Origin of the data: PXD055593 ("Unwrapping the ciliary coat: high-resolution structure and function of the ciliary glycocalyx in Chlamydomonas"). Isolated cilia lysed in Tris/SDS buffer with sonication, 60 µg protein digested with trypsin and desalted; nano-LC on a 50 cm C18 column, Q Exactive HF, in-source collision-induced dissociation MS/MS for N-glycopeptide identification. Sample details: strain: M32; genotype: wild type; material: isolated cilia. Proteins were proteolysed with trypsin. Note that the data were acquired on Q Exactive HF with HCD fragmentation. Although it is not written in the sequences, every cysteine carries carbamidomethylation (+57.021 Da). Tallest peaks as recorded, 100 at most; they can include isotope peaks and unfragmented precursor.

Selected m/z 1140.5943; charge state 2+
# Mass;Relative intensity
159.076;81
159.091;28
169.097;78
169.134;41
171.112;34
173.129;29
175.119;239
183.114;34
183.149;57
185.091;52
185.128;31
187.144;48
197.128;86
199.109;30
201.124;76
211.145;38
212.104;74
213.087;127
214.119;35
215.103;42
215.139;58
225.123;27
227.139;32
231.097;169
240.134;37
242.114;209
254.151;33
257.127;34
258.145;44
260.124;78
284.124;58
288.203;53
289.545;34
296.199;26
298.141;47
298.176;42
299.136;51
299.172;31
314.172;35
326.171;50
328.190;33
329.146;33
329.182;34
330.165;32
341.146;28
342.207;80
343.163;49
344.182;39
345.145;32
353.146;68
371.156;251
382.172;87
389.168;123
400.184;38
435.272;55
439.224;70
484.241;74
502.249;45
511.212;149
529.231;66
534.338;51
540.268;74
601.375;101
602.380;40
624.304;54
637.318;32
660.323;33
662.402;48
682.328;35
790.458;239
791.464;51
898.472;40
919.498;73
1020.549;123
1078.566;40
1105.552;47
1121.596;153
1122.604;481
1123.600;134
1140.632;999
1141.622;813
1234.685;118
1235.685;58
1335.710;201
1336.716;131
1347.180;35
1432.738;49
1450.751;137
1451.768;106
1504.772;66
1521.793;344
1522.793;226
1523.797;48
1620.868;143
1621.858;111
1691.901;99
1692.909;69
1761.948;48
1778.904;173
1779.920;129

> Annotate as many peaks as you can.
b_2 (159.076); int(AV) (171.112); int(IS-CO) (173.129); y_1 (175.119); int(IS-H2O) (183.114); int(TL-CO) (187.144); int(TL-H2O) (197.128); int(IS) (201.124); int(TE-H2O) (213.087); int(TL) (215.139); int(TE) (231.097); int(SAV-H2O) (240.134); b_3-H2O (242.114); int(SAV) (258.145); b_3 (260.124); y_2 (288.203); int(AQV) (299.172); int(TEI-H2O) (326.171); int(SAVA) (329.182); int(EIS) (330.165); int(TEI) (344.182); b_4-H2O (371.156); b_4 (389.168); y_3 (435.272); b_5-H2O (484.241); b_5 (502.249); y_4 (534.338); b_7 (660.323); y_5 (662.402); y_7 (790.458); y_7 M+1 (791.464); y_8 (919.498); y_9 (1020.549); y_10 (1121.596); y_11 (1234.685); y_11 M+1 (1235.685); y_13-H2O (1432.738); y_13 (1450.751); y_14-NH3 (1504.772); y_14 (1521.793); y_14 M+1 (1522.793); y_14 M+2 (1523.797); y_15 (1620.868); y_15 M+1 (1621.858); y_16 (1691.901); y_16 M+1 (1692.909)

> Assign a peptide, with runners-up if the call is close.
SATEISAVADTLTTEGAQVFLR, 99%